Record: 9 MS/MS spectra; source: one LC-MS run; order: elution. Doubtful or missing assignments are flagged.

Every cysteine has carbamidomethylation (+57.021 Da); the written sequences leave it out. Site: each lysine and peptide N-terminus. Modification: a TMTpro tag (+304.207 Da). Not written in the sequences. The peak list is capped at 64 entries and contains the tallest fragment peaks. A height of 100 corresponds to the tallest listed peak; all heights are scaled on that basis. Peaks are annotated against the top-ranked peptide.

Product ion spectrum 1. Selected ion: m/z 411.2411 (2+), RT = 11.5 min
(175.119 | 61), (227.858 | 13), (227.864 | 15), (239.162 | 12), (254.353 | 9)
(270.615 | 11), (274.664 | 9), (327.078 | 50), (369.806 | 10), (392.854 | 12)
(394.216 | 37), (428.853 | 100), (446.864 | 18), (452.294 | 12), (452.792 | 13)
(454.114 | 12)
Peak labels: -
Call: no reliable match

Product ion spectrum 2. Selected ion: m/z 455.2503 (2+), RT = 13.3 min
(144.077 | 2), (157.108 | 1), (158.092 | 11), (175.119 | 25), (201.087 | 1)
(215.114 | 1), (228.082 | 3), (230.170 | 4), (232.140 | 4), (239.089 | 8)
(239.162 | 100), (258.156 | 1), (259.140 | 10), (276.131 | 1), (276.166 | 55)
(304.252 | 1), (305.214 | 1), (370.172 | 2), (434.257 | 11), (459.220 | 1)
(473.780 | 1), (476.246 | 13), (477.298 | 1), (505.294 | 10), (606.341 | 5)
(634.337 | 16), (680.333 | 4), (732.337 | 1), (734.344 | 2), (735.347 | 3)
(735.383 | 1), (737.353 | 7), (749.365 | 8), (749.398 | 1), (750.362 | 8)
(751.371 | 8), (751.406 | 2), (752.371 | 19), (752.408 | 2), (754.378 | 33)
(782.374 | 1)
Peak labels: -
Call: none found

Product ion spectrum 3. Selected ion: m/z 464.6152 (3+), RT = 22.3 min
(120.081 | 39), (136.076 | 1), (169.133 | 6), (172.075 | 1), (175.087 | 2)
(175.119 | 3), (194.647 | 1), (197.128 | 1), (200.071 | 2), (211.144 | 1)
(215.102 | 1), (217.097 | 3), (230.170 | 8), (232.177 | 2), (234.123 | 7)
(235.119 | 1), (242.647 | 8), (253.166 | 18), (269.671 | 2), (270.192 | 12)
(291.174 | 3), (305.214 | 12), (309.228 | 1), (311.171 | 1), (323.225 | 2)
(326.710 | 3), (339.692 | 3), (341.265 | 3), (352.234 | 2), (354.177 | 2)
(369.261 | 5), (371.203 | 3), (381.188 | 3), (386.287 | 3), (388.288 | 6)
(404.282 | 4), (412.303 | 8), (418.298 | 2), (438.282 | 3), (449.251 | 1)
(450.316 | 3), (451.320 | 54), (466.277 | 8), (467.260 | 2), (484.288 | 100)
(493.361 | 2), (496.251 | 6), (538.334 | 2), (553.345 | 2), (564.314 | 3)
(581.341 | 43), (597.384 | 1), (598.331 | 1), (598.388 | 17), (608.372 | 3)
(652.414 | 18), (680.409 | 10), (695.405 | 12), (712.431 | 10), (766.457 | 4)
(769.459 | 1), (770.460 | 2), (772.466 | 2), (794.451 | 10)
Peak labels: -
Call: unidentified

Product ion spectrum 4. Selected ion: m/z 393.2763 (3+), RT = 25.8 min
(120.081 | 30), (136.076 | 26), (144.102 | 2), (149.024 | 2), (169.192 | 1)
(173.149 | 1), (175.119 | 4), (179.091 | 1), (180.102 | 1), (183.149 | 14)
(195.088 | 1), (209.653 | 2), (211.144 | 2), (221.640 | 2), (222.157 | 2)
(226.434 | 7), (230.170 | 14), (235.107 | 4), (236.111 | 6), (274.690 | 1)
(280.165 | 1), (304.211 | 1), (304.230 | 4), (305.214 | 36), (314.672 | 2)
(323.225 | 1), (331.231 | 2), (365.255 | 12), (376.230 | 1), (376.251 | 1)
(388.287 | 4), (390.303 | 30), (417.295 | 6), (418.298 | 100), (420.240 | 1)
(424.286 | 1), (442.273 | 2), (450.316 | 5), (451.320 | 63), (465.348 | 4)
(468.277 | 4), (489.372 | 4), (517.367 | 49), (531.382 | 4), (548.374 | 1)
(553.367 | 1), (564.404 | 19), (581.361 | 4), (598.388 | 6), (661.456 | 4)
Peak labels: -
Call: not identified

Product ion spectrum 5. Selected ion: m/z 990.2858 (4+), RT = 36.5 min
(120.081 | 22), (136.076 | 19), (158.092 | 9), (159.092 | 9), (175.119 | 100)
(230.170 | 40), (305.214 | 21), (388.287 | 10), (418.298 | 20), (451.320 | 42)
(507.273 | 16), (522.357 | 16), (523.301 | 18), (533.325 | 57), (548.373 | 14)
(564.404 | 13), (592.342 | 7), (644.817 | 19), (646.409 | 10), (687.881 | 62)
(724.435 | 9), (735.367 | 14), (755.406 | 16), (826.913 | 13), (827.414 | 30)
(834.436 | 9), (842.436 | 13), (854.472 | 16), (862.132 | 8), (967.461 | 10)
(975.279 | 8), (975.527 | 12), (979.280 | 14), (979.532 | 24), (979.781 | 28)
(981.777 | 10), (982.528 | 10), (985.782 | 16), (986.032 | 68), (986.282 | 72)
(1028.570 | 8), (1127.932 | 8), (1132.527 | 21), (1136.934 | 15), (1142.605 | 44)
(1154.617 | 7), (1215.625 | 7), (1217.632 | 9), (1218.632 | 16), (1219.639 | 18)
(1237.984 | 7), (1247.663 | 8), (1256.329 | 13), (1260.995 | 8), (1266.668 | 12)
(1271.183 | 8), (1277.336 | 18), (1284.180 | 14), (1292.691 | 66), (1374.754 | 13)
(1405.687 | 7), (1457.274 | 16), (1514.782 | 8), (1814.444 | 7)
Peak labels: -
Call: none found

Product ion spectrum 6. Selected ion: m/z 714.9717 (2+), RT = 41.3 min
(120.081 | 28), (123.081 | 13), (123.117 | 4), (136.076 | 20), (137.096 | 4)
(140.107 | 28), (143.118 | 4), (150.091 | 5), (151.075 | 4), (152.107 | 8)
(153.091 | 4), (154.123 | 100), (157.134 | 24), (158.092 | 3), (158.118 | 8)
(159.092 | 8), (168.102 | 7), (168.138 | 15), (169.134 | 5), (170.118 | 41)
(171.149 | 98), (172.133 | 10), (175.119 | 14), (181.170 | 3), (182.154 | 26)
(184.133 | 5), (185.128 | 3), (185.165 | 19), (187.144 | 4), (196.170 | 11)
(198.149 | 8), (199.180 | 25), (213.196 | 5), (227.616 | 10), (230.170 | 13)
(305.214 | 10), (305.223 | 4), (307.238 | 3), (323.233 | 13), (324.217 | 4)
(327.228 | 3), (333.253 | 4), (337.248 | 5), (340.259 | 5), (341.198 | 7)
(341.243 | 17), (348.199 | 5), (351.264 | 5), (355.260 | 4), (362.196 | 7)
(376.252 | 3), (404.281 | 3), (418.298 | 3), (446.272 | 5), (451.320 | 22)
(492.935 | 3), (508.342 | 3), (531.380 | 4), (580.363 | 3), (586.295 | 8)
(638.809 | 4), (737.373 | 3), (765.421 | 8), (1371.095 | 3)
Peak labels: -
Call: unassigned

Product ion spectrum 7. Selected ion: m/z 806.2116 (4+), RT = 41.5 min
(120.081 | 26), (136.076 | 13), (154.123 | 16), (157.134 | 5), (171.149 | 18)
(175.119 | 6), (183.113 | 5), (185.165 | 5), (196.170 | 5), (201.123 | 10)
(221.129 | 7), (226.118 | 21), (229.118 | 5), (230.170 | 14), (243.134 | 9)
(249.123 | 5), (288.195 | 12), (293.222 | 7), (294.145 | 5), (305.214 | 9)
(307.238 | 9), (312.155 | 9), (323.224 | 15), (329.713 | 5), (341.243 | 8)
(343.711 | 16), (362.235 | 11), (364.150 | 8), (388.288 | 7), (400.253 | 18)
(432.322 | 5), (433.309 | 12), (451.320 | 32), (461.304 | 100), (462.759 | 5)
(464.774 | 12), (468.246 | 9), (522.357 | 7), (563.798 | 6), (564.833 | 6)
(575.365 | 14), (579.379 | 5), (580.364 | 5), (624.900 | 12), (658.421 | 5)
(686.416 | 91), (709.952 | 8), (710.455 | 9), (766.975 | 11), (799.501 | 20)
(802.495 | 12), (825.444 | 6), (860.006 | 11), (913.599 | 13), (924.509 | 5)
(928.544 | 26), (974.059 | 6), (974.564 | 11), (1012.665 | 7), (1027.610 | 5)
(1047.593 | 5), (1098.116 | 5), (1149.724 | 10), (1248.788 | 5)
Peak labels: -
Call: no reliable match

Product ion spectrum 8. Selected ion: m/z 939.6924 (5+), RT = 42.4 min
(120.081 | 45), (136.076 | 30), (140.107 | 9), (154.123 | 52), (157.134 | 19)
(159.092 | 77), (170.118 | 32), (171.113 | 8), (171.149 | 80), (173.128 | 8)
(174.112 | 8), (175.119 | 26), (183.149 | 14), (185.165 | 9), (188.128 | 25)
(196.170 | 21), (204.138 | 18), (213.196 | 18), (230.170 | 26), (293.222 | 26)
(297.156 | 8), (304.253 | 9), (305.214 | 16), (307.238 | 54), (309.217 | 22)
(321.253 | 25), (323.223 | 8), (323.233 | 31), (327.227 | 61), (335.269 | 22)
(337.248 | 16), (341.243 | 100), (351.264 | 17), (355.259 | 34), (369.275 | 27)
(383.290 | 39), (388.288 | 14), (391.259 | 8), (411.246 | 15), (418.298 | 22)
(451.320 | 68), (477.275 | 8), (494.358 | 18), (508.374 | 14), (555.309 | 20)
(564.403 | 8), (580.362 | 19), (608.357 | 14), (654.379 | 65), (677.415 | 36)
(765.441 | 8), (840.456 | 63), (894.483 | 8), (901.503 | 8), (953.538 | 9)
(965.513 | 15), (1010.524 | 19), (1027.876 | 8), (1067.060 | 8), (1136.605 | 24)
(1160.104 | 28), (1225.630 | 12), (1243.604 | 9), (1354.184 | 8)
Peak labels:
y1 +R	175.12
y3 +VH	411.25
y7	765.44
b2 +YS	555.31
b3 +V	654.38
b4 +W	840.46
b5 +I	953.54
b8-18	1136.61
imm F	120.08
imm Y	136.08
imm W	159.09
tag ion	305.21
Call: YSVWIGGSILASLSTFQQM(+15.99)WISKQEYDEGGPSIVHR
Match confidence: 60%

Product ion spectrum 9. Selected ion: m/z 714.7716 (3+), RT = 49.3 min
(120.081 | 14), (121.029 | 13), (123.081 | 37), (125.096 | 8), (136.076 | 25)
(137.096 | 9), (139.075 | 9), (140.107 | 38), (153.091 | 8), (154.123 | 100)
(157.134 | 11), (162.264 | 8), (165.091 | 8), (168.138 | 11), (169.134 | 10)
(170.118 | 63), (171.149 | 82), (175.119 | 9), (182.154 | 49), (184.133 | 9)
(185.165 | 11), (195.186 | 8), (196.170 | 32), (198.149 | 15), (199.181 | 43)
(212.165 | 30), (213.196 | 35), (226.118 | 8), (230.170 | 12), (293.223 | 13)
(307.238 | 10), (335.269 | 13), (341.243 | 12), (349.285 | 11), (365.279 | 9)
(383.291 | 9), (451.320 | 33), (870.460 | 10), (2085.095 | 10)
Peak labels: -
Call: unknown

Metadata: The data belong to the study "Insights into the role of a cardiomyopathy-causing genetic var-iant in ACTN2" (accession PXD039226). Species of origin: Mus musculus. The study asks how the cardiomyopathy-causing Actn2 p.Met228Thr missense variant affects the developing heart, using homozygous mouse embryos, which die before birth. Ventricles from wild-type and homozygous E15.5 embryos (6 per group) were compared by TMT-labelled quantitative proteomics, multiplexed in a single run. Conditions of this sample: strain: C57BL/6J; material: embryonic heart ventricle; time: embryonic day 15.5; multiplexed genotypes: wild type and homozygous Actn2 p.Met228Thr (6 each). The proteins were cleaved with trypsin. The mass spectrometer used for acquisition was Q Exactive HF.